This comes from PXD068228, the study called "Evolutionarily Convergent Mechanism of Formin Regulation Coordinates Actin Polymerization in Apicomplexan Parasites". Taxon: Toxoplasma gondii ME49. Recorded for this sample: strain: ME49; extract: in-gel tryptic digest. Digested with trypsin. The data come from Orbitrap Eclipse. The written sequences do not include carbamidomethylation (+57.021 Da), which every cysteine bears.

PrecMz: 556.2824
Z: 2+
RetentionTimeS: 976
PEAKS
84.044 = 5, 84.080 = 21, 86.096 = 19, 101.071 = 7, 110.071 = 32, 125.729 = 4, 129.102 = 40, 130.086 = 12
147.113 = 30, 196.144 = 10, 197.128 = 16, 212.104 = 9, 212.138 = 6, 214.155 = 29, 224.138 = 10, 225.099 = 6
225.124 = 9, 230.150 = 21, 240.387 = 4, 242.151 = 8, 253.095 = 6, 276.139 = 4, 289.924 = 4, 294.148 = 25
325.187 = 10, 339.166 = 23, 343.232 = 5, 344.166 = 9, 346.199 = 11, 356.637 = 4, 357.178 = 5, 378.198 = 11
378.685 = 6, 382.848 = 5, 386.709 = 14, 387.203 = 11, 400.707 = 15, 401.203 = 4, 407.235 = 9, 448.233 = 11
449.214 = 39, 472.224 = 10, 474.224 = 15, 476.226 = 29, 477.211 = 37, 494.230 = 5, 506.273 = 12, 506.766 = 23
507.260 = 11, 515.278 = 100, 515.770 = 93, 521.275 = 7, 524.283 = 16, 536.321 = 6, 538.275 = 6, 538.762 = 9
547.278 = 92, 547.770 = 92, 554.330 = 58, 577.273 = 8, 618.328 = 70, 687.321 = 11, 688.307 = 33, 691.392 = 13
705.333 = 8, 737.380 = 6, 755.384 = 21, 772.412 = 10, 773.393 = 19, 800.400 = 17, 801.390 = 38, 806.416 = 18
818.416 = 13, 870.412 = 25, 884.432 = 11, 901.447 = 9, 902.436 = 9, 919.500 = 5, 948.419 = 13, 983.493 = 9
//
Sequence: QLDHPNIM[Oxidation]K 99%
Molecular formula: C47H78N14O15S
Calculated mass: 1110.5492 Da
Mass error: +1.0 ppm
Matched intensity: 70%
Bond coverage: 8 of 8
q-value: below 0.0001
Neutral mass: 1110.550 Da
Order not shown by the fragments: none
Assigned peaks: 84.044 imm. Q-NH3; 84.080 imm. K-NH3; 86.096 imm. L/I; 101.071 a1; 110.071 imm. H; 129.102 y1-H2O; 130.086 y1-NH3; 147.113 y1; 212.104 int PN; 214.155 a2; 224.138 b2-H2O; 225.099 int DH-CO; 225.124 b2-NH3; 230.150 y2-CH4SO; 242.151 b2; 253.095 int DH; 276.139 y2-H2O; 294.148 y2; 325.187 int PNI; 339.166 b3-H2O; 343.232 y3-CH4SO; 344.166 b6-H2O^2; 346.199 y6-CH4SO^2; 357.178 b3; 378.198 y6^2; 400.707 b7-H2O^2; 401.203 b7-NH3^2; 407.235 y3; 472.224 int PNIM[Oxidation]; 474.224 b8-H2O^2; 476.226 b4-H2O; 477.211 b4-NH3; 494.230 b4; 521.275 y4; 524.283 p-CH4SO^2; 547.278 p-H2O^2; 547.770 p-NH3^2; 554.330 y5-CH4SO; 618.328 y5; 687.321 b6-H2O; 688.307 b6-NH3; 691.392 y6-CH4SO; 705.333 b6; 755.384 y6; 800.400 b7-H2O; 801.390 b7-NH3; 806.416 y7-CH4SO; 818.416 b7; 870.412 y7; 901.447 b8-CH4SO; 919.500 y8-CH4SO; 948.419 b8-NH3; 983.493 y8